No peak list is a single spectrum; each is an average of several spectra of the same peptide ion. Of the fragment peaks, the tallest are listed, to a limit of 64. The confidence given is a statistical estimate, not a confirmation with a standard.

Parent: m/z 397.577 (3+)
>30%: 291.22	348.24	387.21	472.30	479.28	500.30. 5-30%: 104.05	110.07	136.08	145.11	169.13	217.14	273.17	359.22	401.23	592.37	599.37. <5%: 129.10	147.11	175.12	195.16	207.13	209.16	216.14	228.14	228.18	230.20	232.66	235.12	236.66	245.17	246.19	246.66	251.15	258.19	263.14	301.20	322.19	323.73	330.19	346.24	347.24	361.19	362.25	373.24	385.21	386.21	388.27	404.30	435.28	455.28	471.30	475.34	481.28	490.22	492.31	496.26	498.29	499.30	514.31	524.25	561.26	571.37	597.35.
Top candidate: (itraq4)-QNLVIMGK(itraq4)
Confidence: very strong, 99%
Modified residues: an iTRAQ 4-plex tag on the N-terminus and an iTRAQ 4-plex tag on K8; Backbone bonds with an ion: 7 of 7
Identified fragments:
mz,ion
104.05,imm(M)
145.11,whole tag
245.17,a1
273.17,b1
291.22,y1
348.24,y2
359.22,a2
387.21,b2
401.23,int. VIMG
472.30,a3
479.28,y3
500.30,b3
571.37,a4
592.37,y4
599.37,b4

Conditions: The specimen is from Plasmodium falciparum. Method used for fragmentation: HCD.